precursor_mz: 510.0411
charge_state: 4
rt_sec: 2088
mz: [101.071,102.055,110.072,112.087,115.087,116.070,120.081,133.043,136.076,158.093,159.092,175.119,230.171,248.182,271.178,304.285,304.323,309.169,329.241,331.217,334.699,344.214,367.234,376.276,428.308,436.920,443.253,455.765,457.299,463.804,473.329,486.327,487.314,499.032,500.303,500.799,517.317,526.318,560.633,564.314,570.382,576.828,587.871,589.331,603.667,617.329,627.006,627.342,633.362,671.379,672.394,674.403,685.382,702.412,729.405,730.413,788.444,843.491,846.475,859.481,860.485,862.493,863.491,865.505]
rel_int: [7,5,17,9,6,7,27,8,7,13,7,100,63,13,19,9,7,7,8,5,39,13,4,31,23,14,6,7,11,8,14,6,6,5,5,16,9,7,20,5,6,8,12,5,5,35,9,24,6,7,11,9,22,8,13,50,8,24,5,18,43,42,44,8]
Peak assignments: -
Sequence: no confident match

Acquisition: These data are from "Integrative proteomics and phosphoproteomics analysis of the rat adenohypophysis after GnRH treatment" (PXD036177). The sample under study is from Rattus norvegicus. Sample details: material: adenohypophysis; multiplexed conditions: negative control and GnRH (gonadorelin) treated. The peptides result from digestion with trypsin. The instrument in this experiment was Q Exactive HF; ions were fragmented by HCD.